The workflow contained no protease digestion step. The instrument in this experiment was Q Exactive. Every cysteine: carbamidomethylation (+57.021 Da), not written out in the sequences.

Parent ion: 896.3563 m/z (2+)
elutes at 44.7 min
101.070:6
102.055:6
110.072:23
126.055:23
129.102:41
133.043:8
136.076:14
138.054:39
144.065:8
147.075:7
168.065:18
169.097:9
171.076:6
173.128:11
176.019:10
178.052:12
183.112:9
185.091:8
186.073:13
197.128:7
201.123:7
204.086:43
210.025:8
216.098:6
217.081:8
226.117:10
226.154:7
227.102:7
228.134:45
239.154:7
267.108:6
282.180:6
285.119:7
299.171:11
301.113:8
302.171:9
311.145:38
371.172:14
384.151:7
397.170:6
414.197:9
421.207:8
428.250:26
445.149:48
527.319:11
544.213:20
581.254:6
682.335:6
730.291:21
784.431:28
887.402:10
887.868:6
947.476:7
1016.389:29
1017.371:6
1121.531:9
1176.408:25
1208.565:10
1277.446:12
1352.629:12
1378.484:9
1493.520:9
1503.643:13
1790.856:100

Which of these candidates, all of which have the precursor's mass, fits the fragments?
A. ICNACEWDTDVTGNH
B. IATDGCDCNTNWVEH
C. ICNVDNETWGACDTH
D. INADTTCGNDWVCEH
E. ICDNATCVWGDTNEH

Answer: D, INADTTCGNDWVCEH. In terms of matched b and y ions, the counts are 0 for A, 1 for B, 0 for C, 11 for D and 1 for E.

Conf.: high, 99%
Marked peaks: 102.055 Imm-E, 110.072 Imm-H, 133.043 Imm-C(cam), 228.134 b2, 267.108 y2-H2O, 285.119 y2, 299.171 b3, 301.113 int(NAD), 397.170 b4-NH3, 414.197 b4, 445.149 y3, 544.213 y4, 730.291 y5, 1016.389 y8, 1176.408 y9, 1277.446 y10, 1493.520 y12